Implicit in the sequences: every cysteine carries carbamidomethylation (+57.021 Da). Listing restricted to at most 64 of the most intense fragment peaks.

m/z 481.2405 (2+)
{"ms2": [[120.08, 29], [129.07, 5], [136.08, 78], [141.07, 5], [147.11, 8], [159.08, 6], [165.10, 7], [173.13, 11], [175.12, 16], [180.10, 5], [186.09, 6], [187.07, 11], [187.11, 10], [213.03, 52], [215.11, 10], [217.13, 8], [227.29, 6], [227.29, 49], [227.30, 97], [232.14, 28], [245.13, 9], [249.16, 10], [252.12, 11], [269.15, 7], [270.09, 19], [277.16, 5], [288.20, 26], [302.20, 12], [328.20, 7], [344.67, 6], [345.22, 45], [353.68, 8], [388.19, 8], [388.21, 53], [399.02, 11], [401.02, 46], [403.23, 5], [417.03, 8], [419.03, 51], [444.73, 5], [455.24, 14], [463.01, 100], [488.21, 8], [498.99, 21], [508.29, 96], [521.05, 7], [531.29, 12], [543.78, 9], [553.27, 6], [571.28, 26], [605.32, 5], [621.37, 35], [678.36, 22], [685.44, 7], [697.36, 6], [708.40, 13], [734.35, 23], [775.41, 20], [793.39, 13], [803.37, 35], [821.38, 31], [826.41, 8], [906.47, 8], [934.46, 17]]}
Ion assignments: 388.21 -> y6++, 120.08 -> imm F, 288.20 -> y2, 678.36 -> y5, 775.41 -> y6, 175.12 -> y1, 531.29 -> y4, 187.07 -> b2, 159.08 -> a2, 403.23 -> y3
Proposed peptide: ADPFQDLR
Conf.: fairly high, 90%
PTMs: none; Chemical formula: C42H64N12O14; Calculated monoisotopic mass: 960.4665 Da; Precursor mass error: -0.0 ppm; Intensity explained: 15%; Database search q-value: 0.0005; Taxon: Homo sapiens; Order not shown by the fragments: A1-D2

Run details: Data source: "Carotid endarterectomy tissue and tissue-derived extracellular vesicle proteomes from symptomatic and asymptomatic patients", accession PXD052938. The sample was taken from Homo sapiens. Protease: trypsin. Recorded with HCD fragmentation (instrument: Orbitrap Exploris 480).